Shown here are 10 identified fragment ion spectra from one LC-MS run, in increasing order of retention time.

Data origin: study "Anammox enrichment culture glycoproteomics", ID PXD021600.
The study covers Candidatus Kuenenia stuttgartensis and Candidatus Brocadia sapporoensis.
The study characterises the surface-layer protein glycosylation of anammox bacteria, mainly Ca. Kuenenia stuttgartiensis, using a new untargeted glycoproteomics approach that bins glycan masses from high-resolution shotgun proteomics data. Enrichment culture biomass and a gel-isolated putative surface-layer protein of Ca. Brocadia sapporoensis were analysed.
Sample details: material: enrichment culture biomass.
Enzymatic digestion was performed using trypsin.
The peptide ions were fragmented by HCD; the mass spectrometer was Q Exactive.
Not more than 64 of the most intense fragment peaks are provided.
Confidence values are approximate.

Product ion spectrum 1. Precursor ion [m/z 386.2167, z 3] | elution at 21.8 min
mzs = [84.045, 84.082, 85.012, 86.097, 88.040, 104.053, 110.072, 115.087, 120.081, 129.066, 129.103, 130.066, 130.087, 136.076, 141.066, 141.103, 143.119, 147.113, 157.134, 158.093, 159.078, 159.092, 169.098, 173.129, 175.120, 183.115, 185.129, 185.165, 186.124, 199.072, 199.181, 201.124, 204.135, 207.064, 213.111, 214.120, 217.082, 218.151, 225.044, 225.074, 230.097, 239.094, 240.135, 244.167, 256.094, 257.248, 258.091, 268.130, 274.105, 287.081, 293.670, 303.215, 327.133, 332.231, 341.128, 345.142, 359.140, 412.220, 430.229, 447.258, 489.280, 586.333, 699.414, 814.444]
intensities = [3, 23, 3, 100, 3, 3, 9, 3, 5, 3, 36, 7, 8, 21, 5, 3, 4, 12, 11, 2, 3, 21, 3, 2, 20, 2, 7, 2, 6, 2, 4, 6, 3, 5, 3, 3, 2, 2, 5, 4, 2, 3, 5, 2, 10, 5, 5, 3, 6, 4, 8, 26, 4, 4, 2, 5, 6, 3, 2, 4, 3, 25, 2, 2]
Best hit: IAGTDIPADKR
Match probability: 0.99
Next best: none
Theoretical neutral mass: 1155.6248 Da
Peaks accounted for:
84.08: Imm-K-NH3
86.10: Imm-L/I
88.04: Imm-D
129.07: int AG
141.07: int GT-H2O
141.10: int PA-CO
157.13: a2
158.09: y1-NH3
159.08: int GT
169.10: int PA
175.12: y1
185.13: b2
199.07: int TD-H2O
217.08: int TD
256.09: int GTD-H2O
274.11: int GTD
293.67: y5^2
303.22: y2
345.14: int AGTD
412.22: int PADK
489.28: y4
586.33: y5
699.41: y6
814.44: y7

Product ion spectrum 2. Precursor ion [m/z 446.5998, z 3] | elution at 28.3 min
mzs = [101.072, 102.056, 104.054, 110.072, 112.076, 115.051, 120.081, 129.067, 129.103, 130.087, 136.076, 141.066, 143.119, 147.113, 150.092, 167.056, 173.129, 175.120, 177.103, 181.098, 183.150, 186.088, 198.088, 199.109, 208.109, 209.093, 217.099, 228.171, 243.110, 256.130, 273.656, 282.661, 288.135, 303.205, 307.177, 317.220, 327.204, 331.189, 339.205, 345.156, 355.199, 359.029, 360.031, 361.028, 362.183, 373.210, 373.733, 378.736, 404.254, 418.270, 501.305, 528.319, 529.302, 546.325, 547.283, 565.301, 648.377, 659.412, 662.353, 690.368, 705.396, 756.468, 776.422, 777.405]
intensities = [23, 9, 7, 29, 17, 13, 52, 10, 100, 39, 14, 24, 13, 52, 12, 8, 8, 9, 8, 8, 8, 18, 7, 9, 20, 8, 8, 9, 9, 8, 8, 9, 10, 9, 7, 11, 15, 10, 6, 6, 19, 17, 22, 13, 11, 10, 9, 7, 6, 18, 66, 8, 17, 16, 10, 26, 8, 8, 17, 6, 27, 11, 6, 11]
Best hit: QPVKEPLQTGIK
Match probability: 0.99
Next best: none
Theoretical neutral mass: 1336.7715 Da
Peaks accounted for:
101.07: a1
102.06: Imm-E
129.10: y1-H2O
130.09: y1-NH3
147.11: y1
208.11: b2-H2O
209.09: b2-NH3
282.66: b5-H2O^2
307.18: b3-H2O
317.22: y3
331.19: b6-H2O^2
339.21: int PLQ
355.20: int KEP
378.74: y7^2
418.27: y4
528.32: y5-H2O
529.30: y5-NH3
546.33: y5
565.30: b5-NH3
659.41: y6
662.35: b6-NH3
756.47: y7

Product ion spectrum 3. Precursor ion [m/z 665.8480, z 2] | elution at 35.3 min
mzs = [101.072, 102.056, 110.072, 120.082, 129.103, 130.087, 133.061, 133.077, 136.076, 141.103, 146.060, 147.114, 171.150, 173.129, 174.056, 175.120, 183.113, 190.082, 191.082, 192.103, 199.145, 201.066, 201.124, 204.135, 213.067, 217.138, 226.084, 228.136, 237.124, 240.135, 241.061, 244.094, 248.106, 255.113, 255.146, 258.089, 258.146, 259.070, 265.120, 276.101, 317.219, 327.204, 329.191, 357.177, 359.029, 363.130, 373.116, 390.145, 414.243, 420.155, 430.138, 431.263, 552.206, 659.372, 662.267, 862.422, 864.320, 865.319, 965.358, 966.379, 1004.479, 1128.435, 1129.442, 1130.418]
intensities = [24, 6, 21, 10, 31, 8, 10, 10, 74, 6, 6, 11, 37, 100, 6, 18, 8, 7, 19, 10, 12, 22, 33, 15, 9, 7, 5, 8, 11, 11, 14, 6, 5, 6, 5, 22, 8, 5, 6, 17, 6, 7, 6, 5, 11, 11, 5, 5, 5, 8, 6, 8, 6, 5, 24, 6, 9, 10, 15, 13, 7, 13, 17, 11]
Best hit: VVQTDEEVNIGK
Match probability: 0.90
Next best: none
Theoretical neutral mass: 1329.6776 Da
Peaks accounted for:
101.07: Imm-Q
102.06: Imm-E
129.10: y1-H2O
130.09: y1-NH3
147.11: y1
171.15: a2
199.15: b2
204.14: y2
317.22: y3
327.20: b3
431.26: y4
659.37: y6

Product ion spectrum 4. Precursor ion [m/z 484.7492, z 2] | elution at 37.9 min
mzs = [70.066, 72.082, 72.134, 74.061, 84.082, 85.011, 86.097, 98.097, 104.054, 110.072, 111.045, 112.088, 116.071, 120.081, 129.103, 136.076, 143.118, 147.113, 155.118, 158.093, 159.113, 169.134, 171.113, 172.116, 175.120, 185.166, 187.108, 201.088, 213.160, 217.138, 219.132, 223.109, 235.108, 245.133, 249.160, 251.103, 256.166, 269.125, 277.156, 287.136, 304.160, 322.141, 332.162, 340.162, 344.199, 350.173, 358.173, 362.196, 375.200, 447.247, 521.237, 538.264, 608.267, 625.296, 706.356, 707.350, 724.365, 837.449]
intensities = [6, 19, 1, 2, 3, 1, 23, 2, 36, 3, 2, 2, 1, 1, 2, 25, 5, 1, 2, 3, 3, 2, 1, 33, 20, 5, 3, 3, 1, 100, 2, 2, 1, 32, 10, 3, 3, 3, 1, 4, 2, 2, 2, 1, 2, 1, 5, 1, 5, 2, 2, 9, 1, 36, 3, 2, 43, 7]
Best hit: MLVSYAER
Match probability: 0.99
Next best: none
Theoretical neutral mass: 967.4797 Da
Peaks accounted for:
72.08: Imm-V
86.10: Imm-L/I
104.05: Imm-M
112.09: Imm-R-NH3
136.08: Imm-Y
158.09: y1-NH3
159.11: int VS-CO
175.12: y1
185.17: int LV-CO
187.11: int VS
201.09: int AE
213.16: int LV
217.14: a2
223.11: int SY-CO
235.11: int YA
245.13: b2
251.10: int SY
287.14: y2-NH3
304.16: y2
322.14: int SYA
332.16: int VSY-H2O
344.20: b3
350.17: int VSY
358.17: y3-NH3
375.20: y3
521.24: y4-NH3
538.26: y4
608.27: y5-NH3
625.30: y5
706.36: y6-H2O
724.37: y6
837.45: y7

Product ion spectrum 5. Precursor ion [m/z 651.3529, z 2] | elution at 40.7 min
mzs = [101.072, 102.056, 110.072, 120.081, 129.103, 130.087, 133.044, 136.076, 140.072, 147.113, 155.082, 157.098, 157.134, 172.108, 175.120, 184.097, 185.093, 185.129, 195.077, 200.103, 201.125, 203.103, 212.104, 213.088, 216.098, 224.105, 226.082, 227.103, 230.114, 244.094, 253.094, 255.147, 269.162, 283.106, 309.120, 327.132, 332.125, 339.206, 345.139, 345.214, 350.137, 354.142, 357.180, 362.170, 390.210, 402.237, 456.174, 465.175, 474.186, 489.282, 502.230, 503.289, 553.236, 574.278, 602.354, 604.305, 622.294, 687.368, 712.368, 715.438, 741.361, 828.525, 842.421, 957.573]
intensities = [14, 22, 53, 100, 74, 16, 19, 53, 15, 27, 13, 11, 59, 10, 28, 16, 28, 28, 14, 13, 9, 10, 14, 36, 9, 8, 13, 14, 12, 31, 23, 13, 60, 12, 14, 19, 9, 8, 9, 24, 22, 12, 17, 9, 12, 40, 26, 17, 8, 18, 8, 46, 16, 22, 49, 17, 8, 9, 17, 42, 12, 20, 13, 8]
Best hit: ETNELIVTGPTK
Match probability: 0.99
Next best: none
Theoretical neutral mass: 1300.6874 Da
Peaks accounted for:
102.06: a1
129.10: y1-H2O
130.09: y1-NH3
147.11: y1
203.10: a2
213.09: b2-H2O
327.13: b3-H2O
345.14: b3
345.21: y3
357.18: int NEL
402.24: y4
456.17: b4-H2O
474.19: b4
503.29: y5
602.35: y6
715.44: y7
828.53: y8
957.57: y9

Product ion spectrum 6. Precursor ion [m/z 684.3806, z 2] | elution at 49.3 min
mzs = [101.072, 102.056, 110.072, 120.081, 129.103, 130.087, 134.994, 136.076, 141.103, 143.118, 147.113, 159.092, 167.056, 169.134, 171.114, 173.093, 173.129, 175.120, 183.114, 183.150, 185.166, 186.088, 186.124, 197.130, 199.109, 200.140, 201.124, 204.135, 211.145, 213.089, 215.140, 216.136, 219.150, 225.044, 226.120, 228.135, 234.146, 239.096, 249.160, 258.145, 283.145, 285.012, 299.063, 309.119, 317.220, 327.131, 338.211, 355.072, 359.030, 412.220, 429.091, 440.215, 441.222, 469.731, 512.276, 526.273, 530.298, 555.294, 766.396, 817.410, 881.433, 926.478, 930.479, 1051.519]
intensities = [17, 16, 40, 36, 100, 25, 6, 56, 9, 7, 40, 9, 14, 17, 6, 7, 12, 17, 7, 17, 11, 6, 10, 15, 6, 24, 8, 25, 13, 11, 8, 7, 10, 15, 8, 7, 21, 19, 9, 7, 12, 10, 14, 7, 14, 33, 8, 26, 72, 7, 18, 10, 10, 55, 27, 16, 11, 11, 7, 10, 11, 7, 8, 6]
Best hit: LRDMLHDGLLGK
Match probability: 0.99
Next best: none
Theoretical neutral mass: 1366.7391 Da
Peaks accounted for:
110.07: Imm-H
129.10: y1-H2O
130.09: y1-NH3
147.11: y1
186.12: y2-H2O
204.14: y2
317.22: y3
441.22: b7^2
469.73: b8^2
526.27: b9^2
881.43: b7

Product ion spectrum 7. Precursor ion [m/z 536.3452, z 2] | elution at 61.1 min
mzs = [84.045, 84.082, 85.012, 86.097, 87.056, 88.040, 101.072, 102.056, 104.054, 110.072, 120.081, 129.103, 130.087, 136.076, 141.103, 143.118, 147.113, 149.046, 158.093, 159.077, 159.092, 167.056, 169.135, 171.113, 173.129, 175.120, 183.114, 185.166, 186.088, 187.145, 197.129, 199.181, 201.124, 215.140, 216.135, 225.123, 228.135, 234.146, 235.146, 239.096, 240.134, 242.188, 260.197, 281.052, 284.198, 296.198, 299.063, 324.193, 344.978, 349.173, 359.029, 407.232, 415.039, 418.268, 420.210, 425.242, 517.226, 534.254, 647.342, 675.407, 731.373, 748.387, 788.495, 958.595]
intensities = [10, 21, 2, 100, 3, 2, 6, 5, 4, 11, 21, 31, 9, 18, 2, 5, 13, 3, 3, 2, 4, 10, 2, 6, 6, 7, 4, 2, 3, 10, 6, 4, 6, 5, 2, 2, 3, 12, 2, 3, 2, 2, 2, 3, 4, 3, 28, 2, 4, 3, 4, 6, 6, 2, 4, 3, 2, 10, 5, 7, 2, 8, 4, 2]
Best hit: IGIIGTVGTIK
Match probability: 0.99
Next best: none
Theoretical neutral mass: 1070.6699 Da
Peaks accounted for:
84.08: Imm-K-NH3
86.10: Imm-L/I
129.10: y1-H2O
130.09: y1-NH3
143.12: a2
147.11: y1
171.11: b2
242.19: y2-H2O
260.20: y2
284.20: b3
418.27: y4
675.41: y7
788.50: y8
958.60: y10

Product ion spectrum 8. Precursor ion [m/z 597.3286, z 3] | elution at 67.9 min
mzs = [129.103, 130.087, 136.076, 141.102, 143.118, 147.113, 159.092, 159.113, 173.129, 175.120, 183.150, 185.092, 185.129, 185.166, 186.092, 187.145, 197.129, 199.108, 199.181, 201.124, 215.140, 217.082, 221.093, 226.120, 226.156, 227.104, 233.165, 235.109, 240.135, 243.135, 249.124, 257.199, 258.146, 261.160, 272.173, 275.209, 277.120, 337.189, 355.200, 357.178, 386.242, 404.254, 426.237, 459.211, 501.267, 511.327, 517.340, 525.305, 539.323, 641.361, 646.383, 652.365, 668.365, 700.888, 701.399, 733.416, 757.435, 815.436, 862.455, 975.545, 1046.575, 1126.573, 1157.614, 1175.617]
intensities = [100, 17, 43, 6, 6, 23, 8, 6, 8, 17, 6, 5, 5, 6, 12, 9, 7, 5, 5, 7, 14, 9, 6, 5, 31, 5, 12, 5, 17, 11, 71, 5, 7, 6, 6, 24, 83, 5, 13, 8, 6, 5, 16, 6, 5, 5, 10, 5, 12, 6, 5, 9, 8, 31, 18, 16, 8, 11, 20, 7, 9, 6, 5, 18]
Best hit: FEIPKEAIESELEKK
Match probability: 0.99
Next best: none
Theoretical neutral mass: 1788.9509 Da
Peaks accounted for:
129.10: y1-H2O
130.09: y1-NH3
147.11: y1
185.13: int AI
215.14: int EI-CO
217.08: int ES
226.16: int PK
240.14: int KE-H2O
243.14: int EI
249.12: a2
257.20: y2-H2O
258.15: int KE
275.21: y2
277.12: b2
337.19: int PKE-H2O
355.20: int PKE
386.24: y3-H2O
404.25: y3
426.24: int PKEA
459.21: int IESE
517.34: y4
539.32: int PKEAI
646.38: y5
652.37: y11^2
668.37: int PKEAIE
700.89: y12^2
733.42: y6
757.44: y13^2
815.44: b7
862.46: y7
975.55: y8
1046.58: y9
1126.57: b10-H2O
1157.61: y10-H2O
1175.62: y10

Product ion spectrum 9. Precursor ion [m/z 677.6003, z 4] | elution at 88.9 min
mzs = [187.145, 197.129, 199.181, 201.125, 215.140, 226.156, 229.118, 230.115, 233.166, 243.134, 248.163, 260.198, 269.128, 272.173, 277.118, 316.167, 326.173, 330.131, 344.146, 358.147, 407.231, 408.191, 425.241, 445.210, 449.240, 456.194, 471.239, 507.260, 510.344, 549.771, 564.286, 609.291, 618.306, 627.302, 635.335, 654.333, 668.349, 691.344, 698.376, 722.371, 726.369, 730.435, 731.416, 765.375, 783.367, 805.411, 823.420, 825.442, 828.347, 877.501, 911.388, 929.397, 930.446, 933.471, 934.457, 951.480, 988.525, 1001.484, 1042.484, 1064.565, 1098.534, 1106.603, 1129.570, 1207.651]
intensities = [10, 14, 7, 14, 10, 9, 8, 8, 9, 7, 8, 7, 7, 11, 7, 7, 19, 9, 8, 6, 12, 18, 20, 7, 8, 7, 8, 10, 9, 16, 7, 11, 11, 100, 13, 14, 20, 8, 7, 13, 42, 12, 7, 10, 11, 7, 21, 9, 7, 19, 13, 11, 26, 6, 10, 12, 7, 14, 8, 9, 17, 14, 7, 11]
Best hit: IRKDDMQIEIGGPGVPAFEFVC(+57.02)TK
Match probability: 0.90
Next best: none
Theoretical neutral mass: 2706.3509 Da
Peaks accounted for:
248.16: y2
408.19: y3
507.26: y4
549.77: y9^2
654.33: y5
765.38: y6-H2O
783.37: y6
805.41: b15^2
930.45: y7
1001.48: y8
1098.53: y9
1129.57: b9

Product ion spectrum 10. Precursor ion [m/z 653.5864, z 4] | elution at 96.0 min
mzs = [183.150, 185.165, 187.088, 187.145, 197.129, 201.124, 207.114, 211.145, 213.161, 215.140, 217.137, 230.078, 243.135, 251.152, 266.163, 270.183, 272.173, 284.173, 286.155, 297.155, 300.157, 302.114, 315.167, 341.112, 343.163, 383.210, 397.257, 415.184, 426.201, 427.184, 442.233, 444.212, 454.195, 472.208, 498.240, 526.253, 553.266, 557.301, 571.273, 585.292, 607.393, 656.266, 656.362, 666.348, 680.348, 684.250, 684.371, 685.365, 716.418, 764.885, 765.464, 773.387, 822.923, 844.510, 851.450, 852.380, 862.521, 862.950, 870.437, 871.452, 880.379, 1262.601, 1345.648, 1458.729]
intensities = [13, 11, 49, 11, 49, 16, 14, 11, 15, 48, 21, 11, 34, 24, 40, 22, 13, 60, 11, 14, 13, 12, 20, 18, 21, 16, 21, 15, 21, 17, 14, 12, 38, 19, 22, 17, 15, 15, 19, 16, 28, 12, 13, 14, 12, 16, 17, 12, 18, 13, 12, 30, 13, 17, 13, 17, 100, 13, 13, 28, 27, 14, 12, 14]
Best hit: LEGDGLVWPVWDMNHPGTPILHK
Match probability: 0.99
Next best: none
Theoretical neutral mass: 2610.3053 Da
Peaks accounted for:
183.15: int PI-CO
185.17: int LV-CO
197.13: int PV
211.15: int PI
213.16: int LV
215.14: a2
230.08: int GDG
243.14: b2
251.15: int LH
266.16: y2-H2O
270.18: int GLV
284.17: y2
286.16: int VW
300.16: b3
302.11: int WD
343.16: int GDGL
383.21: int VWP
397.26: y3
415.18: b4
444.21: a5
454.20: b5-H2O
472.21: b5
498.24: int PVWD
585.29: b6
607.39: y5
666.35: b7-H2O
680.35: y12^2
765.46: y7
773.39: y13^2
822.92: y14^2
844.51: y8-H2O
862.52: y8
870.44: b8
871.45: y15^2